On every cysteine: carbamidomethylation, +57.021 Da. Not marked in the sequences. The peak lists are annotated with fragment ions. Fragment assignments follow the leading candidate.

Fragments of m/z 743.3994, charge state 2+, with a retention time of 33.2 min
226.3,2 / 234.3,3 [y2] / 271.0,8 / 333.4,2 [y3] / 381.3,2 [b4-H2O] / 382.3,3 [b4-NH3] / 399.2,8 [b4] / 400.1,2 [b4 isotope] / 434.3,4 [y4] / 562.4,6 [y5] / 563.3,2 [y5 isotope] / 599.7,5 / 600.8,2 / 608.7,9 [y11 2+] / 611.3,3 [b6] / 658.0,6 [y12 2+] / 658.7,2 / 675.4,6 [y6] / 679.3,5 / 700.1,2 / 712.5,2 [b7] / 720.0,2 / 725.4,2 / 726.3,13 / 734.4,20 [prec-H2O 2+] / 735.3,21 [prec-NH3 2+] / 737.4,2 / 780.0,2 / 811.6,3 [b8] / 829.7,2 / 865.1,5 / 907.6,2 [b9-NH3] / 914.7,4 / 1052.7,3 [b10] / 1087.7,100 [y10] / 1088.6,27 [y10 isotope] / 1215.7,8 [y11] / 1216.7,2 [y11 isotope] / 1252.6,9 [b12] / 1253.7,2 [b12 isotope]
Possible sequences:
  GNVQPDTVLQTVSK: secure
Chemical formula: C63H108N18O23; Share of listed intensity explained: 82%; Backbone bonds with an ion: 10 of 13; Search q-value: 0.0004; Order not fixed by the main ion series: G1-N2, P5-D6, S13-K14

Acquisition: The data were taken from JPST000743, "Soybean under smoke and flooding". Sample details: organism: Glycine max. The peptides come from proteins digested with trypsin. Run on LTQ Orbitrap. Low-resolution MS/MS; allow 0.5 m/z on fragment masses.